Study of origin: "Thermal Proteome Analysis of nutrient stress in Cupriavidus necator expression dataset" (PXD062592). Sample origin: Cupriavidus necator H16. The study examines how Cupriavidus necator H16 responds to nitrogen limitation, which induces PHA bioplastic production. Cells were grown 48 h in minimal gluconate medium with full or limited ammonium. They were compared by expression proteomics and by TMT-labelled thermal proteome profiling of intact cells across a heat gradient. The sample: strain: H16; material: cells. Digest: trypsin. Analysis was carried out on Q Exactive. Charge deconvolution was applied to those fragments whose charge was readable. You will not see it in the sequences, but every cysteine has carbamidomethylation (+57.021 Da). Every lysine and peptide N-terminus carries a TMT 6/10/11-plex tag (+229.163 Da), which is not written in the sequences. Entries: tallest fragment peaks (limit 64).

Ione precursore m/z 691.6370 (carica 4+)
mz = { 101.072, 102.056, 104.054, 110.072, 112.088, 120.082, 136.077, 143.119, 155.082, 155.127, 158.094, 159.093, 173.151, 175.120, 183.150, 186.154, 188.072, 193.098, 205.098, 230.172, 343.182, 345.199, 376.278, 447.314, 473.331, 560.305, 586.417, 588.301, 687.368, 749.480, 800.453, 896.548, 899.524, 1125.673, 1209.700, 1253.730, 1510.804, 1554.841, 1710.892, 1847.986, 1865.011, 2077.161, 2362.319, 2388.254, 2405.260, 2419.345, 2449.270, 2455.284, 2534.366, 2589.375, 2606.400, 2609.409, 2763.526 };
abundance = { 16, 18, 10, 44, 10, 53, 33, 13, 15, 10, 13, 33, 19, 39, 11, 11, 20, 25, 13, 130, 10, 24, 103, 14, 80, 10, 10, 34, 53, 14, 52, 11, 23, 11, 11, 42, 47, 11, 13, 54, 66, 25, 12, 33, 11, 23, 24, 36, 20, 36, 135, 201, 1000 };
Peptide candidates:
  DGWVLVPGRWDQGGYKDK (very strong, 99%)
Molecular formula: C119[13C]12H198N29[15N]3O33
Calculated monoisotopic mass: 2762.5113 Da
Precursor mass error: +2.8 ppm
Share of listed intensity explained: 67%
Bonds covered: 10 of 17
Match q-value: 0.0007
Measured neutral mass: 2762.519 Da
Residues the ladder does not order: P7-R9, W10-D11, G13-D17
Annotated peaks:
101.07  Q immonium
112.09  R-NH3 immonium
136.08  Y immonium
159.09  W immonium
230.17  cleaved tag
345.20  b1
376.28  y1
560.31  a3
588.30  b3
687.37  b4
800.45  b5
899.52  b6
1125.67  y6
1209.70  b9
1253.73  y7
1510.80  b11
1554.84  y9
1847.99  y12-NH3
1865.01  y12
2077.16  y14
2362.32  y16
2388.25  b17
2419.35  y17
2763.53  parent